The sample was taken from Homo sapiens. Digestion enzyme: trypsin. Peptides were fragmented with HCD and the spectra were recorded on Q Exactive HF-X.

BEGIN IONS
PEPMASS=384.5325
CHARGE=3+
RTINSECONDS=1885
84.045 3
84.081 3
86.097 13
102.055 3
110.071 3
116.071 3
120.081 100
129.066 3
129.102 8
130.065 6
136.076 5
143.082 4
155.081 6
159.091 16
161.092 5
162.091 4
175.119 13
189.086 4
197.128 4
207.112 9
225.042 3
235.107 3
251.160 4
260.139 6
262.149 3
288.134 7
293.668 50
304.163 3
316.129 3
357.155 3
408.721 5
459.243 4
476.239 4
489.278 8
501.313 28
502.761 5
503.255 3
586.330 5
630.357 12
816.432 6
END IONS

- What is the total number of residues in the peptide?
  Its length is 9 residues.

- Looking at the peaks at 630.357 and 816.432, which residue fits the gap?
  A gap of 186.075 fits tryptophan (W), residue mass 186.079.

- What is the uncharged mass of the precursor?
  1150.576 Da, which is the difference m/z − 1.00728 multiplied by 3.

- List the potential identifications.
  FSTWEPTKR
ID confidence: confident, 99%

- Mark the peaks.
  84.05 -> immonium E-H2O; 84.08 -> immonium K-NH3; 102.06 -> immonium E; 120.08 -> immonium F; 159.09 -> immonium W; 161.09 -> internal ST-CO; 175.12 -> y1; 189.09 -> internal ST; 207.11 -> a2; 235.11 -> b2; 251.16 -> y4 2+; 260.14 -> internal TW-CO; 288.13 -> internal TW; 316.13 -> internal WE; 408.72 -> y6 2+; 459.24 -> y7 2+; 501.31 -> y4; 502.76 -> y8 2+; 630.36 -> y5; 816.43 -> y6